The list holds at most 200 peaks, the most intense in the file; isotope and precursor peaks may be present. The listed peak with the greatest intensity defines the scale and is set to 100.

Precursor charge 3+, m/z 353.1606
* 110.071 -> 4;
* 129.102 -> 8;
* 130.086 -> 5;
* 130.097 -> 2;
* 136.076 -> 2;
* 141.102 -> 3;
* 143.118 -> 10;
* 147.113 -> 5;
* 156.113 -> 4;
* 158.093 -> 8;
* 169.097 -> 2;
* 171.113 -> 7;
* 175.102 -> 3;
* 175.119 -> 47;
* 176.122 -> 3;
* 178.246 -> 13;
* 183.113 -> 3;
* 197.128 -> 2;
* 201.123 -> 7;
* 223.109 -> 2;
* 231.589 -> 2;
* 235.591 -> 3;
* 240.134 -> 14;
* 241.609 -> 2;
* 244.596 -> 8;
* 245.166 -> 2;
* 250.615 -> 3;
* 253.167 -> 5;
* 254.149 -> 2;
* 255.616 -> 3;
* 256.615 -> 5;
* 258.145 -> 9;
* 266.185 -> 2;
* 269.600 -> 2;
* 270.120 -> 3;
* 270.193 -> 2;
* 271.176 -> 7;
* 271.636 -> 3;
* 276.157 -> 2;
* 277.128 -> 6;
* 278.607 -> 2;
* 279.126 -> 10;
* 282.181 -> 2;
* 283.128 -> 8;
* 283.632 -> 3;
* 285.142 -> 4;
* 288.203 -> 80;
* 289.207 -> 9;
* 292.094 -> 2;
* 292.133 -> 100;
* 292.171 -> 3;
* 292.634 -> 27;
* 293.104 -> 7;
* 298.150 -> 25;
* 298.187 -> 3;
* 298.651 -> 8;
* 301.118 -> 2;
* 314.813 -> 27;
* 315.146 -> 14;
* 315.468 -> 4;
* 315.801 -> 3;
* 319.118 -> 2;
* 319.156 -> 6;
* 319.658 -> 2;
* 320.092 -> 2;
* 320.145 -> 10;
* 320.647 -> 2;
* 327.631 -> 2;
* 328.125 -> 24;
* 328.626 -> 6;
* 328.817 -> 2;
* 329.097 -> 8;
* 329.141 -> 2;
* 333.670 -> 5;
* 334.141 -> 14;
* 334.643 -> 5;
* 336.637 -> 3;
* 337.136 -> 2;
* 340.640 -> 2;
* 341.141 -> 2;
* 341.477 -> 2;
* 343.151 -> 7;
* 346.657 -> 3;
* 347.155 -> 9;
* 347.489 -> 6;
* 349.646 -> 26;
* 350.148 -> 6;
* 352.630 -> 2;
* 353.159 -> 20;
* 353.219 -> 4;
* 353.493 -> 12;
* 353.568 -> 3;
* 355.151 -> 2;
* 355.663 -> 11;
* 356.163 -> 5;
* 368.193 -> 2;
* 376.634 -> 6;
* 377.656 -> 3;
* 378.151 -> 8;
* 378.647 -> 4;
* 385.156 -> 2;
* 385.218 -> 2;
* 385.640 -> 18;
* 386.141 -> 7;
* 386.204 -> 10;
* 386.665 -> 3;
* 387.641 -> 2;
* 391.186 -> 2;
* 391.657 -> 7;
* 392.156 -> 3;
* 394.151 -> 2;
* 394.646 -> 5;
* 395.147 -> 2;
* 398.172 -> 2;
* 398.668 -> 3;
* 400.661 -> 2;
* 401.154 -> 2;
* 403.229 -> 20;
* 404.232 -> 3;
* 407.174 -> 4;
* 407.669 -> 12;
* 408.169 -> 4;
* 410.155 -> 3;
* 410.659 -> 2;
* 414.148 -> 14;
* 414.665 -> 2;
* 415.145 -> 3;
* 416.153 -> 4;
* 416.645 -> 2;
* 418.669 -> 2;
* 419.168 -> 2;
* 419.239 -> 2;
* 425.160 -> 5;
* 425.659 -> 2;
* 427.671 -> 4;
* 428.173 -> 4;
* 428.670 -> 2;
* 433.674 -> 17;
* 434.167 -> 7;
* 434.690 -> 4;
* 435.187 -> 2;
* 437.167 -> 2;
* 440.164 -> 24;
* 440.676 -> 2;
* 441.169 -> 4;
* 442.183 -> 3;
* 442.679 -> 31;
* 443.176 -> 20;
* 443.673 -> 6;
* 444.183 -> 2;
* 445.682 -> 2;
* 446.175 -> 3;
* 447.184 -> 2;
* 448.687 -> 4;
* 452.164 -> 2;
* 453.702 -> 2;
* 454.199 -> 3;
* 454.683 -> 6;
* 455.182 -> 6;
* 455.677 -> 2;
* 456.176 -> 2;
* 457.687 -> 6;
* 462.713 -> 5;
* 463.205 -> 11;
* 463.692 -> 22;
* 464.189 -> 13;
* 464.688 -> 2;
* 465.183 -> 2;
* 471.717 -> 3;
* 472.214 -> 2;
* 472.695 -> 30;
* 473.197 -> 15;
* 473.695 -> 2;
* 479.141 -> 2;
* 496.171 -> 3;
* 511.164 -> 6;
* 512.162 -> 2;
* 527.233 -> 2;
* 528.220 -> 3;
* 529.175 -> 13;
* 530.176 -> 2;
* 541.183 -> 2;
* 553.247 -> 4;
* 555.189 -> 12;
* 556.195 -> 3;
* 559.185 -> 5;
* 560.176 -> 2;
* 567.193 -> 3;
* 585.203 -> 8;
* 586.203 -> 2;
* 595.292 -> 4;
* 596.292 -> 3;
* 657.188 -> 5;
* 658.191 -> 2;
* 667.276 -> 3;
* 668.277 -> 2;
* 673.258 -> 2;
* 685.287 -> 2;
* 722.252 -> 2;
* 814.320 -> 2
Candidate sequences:
1) IGLSMDDLR with a calcium ion in place of two protons (+37.947 Da) (unlocalised) [90%]
Protein match: D-xylose-binding periplasmic protein (Moth_2022, Q2RGX1); Taxon: Moorella thermoacetica
What each peak is: 288.20 -> y2, 175.12 -> y1, 472.70 -> y8++, 463.69 -> y8-H2O++, 403.23 -> y3, 353.16 -> parent+++, 473.20 -> y8++ M+1, 240.13 -> GLS-H2O internal, 353.49 -> parent+++ M+1, 386.20 -> y3-NH3, 143.12 -> a2, 258.15 -> GLS internal, 347.16 -> parent-H2O+++, 289.21 -> y2 M+1, 158.09 -> y1-NH3, 271.18 -> y2-NH3, 171.11 -> b2, 347.49 -> parent-H2O+++ M+1, 315.47 -> y8+++, 315.80 -> y8+++ M+1, 176.12 -> y1 M+1, 404.23 -> y3 M+1, 385.22 -> y3-H2O, 387.64 -> y6++, 270.19 -> y2-H2O, 266.19 -> b3-H2O, 278.61 -> y4++, 269.60 -> y4-H2O++, 473.70 -> y8++ M+2

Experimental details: Sample species: Moorella thermoacetica ATCC 39073. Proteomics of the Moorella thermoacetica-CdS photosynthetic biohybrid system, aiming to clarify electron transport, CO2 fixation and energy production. The sample: strain: ATCC 39073. The proteins underwent trypsin digestion. Fragment spectra were generated by HCD and measured on Orbitrap Fusion Lumos.